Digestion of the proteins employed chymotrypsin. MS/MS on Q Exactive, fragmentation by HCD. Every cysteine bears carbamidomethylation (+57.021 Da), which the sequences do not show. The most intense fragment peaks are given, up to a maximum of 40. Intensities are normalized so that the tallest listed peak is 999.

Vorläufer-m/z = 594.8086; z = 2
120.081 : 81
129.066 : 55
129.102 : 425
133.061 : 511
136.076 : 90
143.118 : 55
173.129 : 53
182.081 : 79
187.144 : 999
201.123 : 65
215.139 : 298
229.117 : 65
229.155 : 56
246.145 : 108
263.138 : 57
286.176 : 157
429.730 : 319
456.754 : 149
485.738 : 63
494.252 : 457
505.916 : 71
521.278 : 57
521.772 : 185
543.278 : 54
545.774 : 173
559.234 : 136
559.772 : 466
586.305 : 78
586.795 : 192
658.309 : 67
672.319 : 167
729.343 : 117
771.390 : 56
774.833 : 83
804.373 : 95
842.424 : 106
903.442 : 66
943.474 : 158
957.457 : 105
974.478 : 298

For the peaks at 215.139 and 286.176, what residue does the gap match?
Measured gap 71.037 versus residue mass 71.037: a match to alanine (A).

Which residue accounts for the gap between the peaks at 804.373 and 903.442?
gap=99.069; residue=valine (V); residue mass=99.068

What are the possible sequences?
TIAVKEDGELN - secure

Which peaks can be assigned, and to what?
133.061 is y1, 187.144 is a2, 215.139 is b2, 229.117 is y2-NH3, 246.145 is y2, 286.176 is b3, 804.373 is y7, 903.442 is y8, 943.474 is b9, 957.457 is y9-NH3, 974.478 is y9

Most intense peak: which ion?
For m/z 187.144, the assignment is a2: the first 2 residues (TI), charge 1+, minus CO.

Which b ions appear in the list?
b2, b3 and b9.